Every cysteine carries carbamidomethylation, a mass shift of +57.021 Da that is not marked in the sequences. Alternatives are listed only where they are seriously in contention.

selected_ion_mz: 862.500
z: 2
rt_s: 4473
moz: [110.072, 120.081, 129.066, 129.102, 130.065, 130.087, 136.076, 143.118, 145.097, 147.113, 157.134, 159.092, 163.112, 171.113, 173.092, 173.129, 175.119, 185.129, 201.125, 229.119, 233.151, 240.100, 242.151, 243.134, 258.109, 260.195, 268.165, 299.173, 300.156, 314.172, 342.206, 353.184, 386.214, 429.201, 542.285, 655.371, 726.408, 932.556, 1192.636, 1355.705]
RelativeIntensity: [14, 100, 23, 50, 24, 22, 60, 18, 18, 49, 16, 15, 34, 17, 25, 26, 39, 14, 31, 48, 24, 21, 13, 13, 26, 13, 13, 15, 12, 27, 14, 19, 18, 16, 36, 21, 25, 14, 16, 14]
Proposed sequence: VEIEAIAVQGPLSIATL 0.90
Elemental formula: C78H134N18O25
Share of listed intensity explained: 20%
Cleavages seen: 6 of 16
Measured neutral mass: 1722.985 Da
Order not fixed by the main ion series: V1-E2, E4-A5, V8-A15, T16-L17
Peak labels:
233.151  y2+
229.119  b2+
342.206  b3+
542.285  b5+
655.371  b6+
726.408  b7+
201.125  a2+

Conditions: Taxon: Oryctolagus cuniculus. The protein sample was treated with trypsin for digestion. For these measurements the instrument was Orbitrap Exploris 240.